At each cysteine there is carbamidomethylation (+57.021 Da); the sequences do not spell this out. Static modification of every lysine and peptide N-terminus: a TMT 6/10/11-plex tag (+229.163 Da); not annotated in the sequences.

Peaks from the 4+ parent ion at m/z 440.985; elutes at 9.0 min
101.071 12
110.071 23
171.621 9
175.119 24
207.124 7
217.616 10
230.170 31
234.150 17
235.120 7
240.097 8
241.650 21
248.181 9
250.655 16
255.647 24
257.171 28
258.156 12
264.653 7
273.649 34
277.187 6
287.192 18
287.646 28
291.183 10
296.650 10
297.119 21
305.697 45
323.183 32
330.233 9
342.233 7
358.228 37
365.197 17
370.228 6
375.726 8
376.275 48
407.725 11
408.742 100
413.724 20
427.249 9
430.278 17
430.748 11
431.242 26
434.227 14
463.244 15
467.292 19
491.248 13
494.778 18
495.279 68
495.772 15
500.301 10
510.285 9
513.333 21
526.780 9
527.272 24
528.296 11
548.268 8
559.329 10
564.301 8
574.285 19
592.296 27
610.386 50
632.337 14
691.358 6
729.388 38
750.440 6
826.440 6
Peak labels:
101.071,immonium Q
110.071,immonium H
230.170,whole tag
257.171,y2(2+)
287.192,b1
305.697,y3(2+)
370.228,b2-CH4SO
375.726,y5-CH4SO(2+)
376.275,y1
407.725,y5(2+)
427.249,b3-CH4SO
434.227,b2
463.244,y6-NH3(2+)
491.248,b3
513.333,y2
527.272,y7-NH3(2+)
528.296,b4-CH4SO
564.301,a4
574.285,b4-H2O
592.296,b4
610.386,y3
691.358,b5
750.440,y5-CH4SO
First choice: GM[Oxidation]GTVQQGM[Oxidation]PHK - 0.99
Mods: oxidation on M2 and oxidation on M9; Chemical formula: C68[13C]8H127N19[15N]2O22S2; Theoretical neutral mass: 1759.9115 Da; From protein: Large ribosomal subunit protein eL21 (RPL21, R4GIQ2); Location: 44-55; Order not fixed by the main ion series: G8-M9

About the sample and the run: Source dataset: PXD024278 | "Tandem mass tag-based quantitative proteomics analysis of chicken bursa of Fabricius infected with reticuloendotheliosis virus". Species of origin: Gallus gallus. The sample: strain: specific-pathogen-free chicken; material: bursa of Fabricius; fraction: 8. The sample was digested using trypsin. The instrument in this experiment was Q Exactive Plus; ions were fragmented by HCD.